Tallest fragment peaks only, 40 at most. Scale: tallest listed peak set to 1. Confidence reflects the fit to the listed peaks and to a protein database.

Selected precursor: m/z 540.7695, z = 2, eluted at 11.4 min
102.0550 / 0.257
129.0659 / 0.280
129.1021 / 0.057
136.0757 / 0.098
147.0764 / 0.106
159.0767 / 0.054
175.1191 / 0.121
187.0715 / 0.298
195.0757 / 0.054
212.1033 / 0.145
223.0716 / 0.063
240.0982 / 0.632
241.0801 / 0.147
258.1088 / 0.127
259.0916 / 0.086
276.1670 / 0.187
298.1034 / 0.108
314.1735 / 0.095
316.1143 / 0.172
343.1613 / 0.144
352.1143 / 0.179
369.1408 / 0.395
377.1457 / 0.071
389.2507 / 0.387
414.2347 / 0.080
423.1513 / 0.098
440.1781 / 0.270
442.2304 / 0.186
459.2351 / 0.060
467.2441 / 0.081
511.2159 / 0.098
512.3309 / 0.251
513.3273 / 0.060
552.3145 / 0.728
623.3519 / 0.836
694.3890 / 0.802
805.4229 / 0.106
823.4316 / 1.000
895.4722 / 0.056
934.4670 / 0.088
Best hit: EQEAAYLTR [0.99]
Elemental formula: C46H73N13O17 | Calculated monoisotopic mass: 1079.5247 Da | Explained intensity: 70% | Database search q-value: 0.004 | Protein: Cysteine desulfurase IscS (iscS, A0A1M6IDC8) | Neutral mass: 1079.524 Da | Cleavage: one end was not made by the enzyme | Residues whose order the peaks leave open: E1-Q2
Identified fragments:
102.0550 / 0.257 (a1)
129.0659 / 0.280 (none)
129.1021 / 0.057 (none)
136.0757 / 0.098 (immonium Y)
147.0764 / 0.106 (none)
159.0767 / 0.054 (none)
175.1191 / 0.121 (y1)
187.0715 / 0.298 (none)
195.0757 / 0.054 (none)
212.1033 / 0.145 (none)
223.0716 / 0.063 (none)
240.0982 / 0.632 (b2-18)
241.0801 / 0.147 (b2-17)
258.1088 / 0.127 (b2)
259.0916 / 0.086 (none)
276.1670 / 0.187 (y2)
298.1034 / 0.108 (none)
314.1735 / 0.095 (none)
316.1143 / 0.172 (none)
343.1613 / 0.144 (none)
352.1143 / 0.179 (none)
369.1408 / 0.395 (b3-18)
377.1457 / 0.071 (none)
389.2507 / 0.387 (y3)
414.2347 / 0.080 (none)
423.1513 / 0.098 (none)
440.1781 / 0.270 (b4-18)
442.2304 / 0.186 (none)
459.2351 / 0.060 (none)
467.2441 / 0.081 (y8-18^2)
511.2159 / 0.098 (b5-18)
512.3309 / 0.251 (none)
513.3273 / 0.060 (none)
552.3145 / 0.728 (y4)
623.3519 / 0.836 (y5)
694.3890 / 0.802 (y6)
805.4229 / 0.106 (y7-18)
823.4316 / 1.000 (y7)
895.4722 / 0.056 (none)
934.4670 / 0.088 (y8-17)

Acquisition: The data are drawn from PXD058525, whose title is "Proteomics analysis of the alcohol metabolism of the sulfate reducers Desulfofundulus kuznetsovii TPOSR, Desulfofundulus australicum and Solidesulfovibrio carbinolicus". Recorded for this sample: organism: Desulfofundulus kuznetsovii; strain: TPOSR; material: cells; genotype: wild type; treatment: electron donor: lactate (control); dose: 20 mM; time: mid-exponential phase; setting: 55 °C. Proteolysis: trypsin. Spectra from Orbitrap Exploris 480, fragmentation method HCD.